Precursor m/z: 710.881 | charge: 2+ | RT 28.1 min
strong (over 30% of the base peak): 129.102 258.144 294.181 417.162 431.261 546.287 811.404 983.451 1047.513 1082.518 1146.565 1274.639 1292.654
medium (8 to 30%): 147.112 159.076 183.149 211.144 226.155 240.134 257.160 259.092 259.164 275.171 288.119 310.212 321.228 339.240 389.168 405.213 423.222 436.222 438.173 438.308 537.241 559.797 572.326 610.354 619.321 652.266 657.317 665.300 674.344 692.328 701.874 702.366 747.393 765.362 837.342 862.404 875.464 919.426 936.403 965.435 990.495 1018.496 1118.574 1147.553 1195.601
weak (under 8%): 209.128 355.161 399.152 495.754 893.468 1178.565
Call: KPLVGDHQN[Deamidated]GVQK [99%]
Molecular formula: C61H101N19O20
Bond coverage: 11 of 12
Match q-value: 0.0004
Precursor neutral mass: 1419.747 Da
Order not shown by the fragments: G5-D6
What each peak is: 129.10: y1-H2O, 147.11: y1, 183.15: PL-CO internal, 209.13: b2-NH3, 211.14: PL internal, 226.16: b2, 257.16: y2-H2O, 258.14: y2-NH3, 275.17: y2, 310.21: PLV internal, 321.23: b3-H2O, 339.24: b3, 431.26: y4, 438.17: GDHQ internal, 438.31: b4, 495.75: b9^2, 546.29: y5, 610.35: b6, 619.32: PLVGDH internal, 657.32: y6-NH3, 674.34: y6, 701.87: prec-H2O^2, 702.37: prec-NH3^2, 811.40: y7, 875.46: b8, 965.44: y9-H2O, 983.45: y9, 990.50: b9, 1047.51: b10, 1082.52: y10, 1178.57: y11-NH3, 1195.60: y11, 1274.64: b12, 1292.65: y12

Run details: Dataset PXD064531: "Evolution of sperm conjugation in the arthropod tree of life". Conditions of this sample: organism: Cuerna striata; material: spermatostyles (pooled from several males); extract: SDS-PAGE gel slice, in-gel tryptic digest; fraction: gel slice 4. Proteins were cut into peptides with trypsin. The data come from Orbitrap Fusion Lumos.